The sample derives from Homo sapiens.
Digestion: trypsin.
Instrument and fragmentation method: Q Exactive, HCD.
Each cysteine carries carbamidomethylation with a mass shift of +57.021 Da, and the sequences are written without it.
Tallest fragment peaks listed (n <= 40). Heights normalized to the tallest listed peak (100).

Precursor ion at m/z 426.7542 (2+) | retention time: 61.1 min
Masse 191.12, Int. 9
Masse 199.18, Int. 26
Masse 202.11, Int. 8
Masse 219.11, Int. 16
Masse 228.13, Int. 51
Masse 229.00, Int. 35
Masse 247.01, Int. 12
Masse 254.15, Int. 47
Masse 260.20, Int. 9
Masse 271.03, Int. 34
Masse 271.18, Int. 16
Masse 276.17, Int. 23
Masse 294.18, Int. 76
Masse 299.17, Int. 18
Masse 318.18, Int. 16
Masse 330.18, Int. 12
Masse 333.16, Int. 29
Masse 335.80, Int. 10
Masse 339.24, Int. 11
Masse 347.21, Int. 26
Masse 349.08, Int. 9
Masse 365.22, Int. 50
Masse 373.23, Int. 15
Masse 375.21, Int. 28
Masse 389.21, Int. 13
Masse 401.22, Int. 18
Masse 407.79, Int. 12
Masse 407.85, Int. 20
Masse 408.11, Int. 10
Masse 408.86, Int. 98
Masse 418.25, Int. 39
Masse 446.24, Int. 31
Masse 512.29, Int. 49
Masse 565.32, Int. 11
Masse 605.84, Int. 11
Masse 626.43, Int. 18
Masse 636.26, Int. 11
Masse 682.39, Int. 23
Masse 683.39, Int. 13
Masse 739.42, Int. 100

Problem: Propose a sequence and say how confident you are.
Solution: IGGIFAFK
Assignment confidence: firm

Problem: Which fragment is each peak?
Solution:
| m/z | ion |
|---|---|
| 294.18 | y2 |
| 365.22 | y3 |
| 512.29 | y4 |
| 682.39 | y6 |
| 739.42 | y7 |
| 228.13 | b3 |
| 276.17 | y2-18 |
| 347.21 | y3-18 |
| 418.25 | parent-17^2 |
| 318.18 | int(GIF) |
| 375.21 | int(GGIF) |

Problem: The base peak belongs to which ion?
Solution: Ion: y7. m/z: 739.42. Corresponds to the last 7 residues (GGIFAFK), charge 1+.

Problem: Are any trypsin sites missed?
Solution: None present.